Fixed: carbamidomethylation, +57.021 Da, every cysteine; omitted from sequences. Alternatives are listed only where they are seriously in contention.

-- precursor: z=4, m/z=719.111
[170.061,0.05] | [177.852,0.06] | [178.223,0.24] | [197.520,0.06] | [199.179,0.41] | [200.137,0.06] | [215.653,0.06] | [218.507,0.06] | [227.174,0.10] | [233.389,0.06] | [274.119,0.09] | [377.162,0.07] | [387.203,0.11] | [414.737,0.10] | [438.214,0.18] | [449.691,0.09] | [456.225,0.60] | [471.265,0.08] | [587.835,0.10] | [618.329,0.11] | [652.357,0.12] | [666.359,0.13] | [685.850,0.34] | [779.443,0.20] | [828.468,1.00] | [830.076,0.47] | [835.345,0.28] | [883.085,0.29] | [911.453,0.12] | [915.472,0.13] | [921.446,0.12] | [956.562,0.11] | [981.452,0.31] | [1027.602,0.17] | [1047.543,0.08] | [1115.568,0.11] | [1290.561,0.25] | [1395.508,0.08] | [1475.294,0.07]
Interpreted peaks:
- 828.468: y8
- 199.179: a2
- 883.085: y23^3
- 1027.602: y10
- 652.357: y12^2
- 387.203: b3
- 618.329: y6
- 1115.568: y20^2
- 956.562: y9
- 587.835: y11^2
- 227.174: b2
- 414.737: y8^2
- 471.265: y5
First choice: ILCPCHQSQFDALEFAKPIFGPAAR
ID confidence: good, 90%
PTMs: only the fixed ones | Bond coverage: 10 of 24

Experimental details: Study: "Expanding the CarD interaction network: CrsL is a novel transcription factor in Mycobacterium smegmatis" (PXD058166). The sample analysed here came from Mycolicibacterium smegmatis. Sample details: material: cells; genotype: wild type (untagged); time: exponential phase (6 h); medium: Middlebrook 7H9 with 0.2% glycerol and 0.05% Tween 80; extract: anti-FLAG immunoprecipitation eluate. Digestion of the proteins employed trypsin. Fragment spectra were generated by HCD and measured on Orbitrap Fusion Lumos.